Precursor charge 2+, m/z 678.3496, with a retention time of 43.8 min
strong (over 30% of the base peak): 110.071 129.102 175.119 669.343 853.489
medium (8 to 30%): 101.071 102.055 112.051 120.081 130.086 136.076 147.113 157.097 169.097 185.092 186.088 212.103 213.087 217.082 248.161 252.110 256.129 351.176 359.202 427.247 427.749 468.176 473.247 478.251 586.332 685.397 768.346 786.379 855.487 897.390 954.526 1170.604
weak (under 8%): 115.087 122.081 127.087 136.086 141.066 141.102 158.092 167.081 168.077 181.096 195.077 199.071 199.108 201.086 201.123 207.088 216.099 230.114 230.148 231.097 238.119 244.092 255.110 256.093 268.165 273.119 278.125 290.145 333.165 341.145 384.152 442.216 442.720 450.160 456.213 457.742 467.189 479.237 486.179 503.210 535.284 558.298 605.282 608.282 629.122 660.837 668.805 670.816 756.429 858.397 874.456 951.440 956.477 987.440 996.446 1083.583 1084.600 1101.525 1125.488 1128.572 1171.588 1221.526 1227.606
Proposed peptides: {"QGSETPAVLNPSR": "high"}
Modified residues: none
Monoisotopic mass: 1354.6841 Da
Precursor error: +0.4 ppm
Explained intensity: 39%
Backbone bonds with an ion: 10 of 12
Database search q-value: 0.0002
Protein match: Uncharacterized protein (D9Q98_003476, A0A9D4YYJ2)
Protein positions: 58-70
Stretches of unproven order: Q1-G2, P11-S12
Peak identities:
mz,ion
101.071,a_1
102.055,imm(E)
158.092,a_2
168.077,b_2-H2O
175.119,y_1
186.088,b_2
255.110,b_3-H2O
256.093,b_3-NH3
268.165,int. PAV
273.119,b_3
359.202,y_3
384.152,b_4-H2O
427.247,y_8^2
427.749,y_8^2+i
456.213,y_4-NH3
473.247,y_4
486.179,b_5-NH3
503.210,b_5
586.332,y_5
669.343,precursor-H2O^2
685.397,y_6
756.429,y_7
853.489,y_8
954.526,y_9
1083.583,y_10
1170.604,y_11

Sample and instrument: Species sampled: Chlorella vulgaris. Recorded for this sample: material: whole cells; treatment: spark discharge; extract: pellet; time: directly processed. Protein digestion was performed with trypsin. MS/MS on Q Exactive, fragmentation by HCD.